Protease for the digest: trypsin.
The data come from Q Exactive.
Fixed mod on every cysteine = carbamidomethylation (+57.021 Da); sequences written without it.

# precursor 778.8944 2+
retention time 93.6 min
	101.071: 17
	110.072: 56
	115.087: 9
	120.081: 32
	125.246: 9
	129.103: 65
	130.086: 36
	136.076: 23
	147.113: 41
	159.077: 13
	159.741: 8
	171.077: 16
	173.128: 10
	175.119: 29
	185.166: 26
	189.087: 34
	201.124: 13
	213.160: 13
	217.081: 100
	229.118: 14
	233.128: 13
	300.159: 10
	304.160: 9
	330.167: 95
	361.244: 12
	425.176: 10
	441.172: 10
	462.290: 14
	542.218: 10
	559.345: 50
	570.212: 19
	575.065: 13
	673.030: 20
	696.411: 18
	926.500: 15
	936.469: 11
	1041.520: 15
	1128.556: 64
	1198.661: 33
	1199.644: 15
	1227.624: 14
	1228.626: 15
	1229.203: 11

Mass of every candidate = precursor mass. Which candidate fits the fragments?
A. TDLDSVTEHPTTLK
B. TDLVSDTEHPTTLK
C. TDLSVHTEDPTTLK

Answer: B
Matched ions (b and y): 9 for A, 11 for B and 8 for C.

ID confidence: 99%
Ion assignments: 147.113 [y(1)]; 361.244 [y(3)]; 462.290 [y(4)]; 559.345 [y(5)]; 696.411 [y(6)]; 926.500 [y(8)]; 1041.520 [y(9)]; 1128.556 [y(10)]; 1227.624 [y(11)]; 217.081 [b(2)]; 330.167 [b(3)]; 129.103 [y(1)-H2O]; 130.086 [y(1)-NH3]; 189.087 [a(2)]; 185.166 [int(LV-CO)]; 201.124 [int(DL-CO)]; 213.160 [int(LV)]; 229.118 [int(DL)]; 110.072 [H immonium]; 1228.626 [y(11) M+1]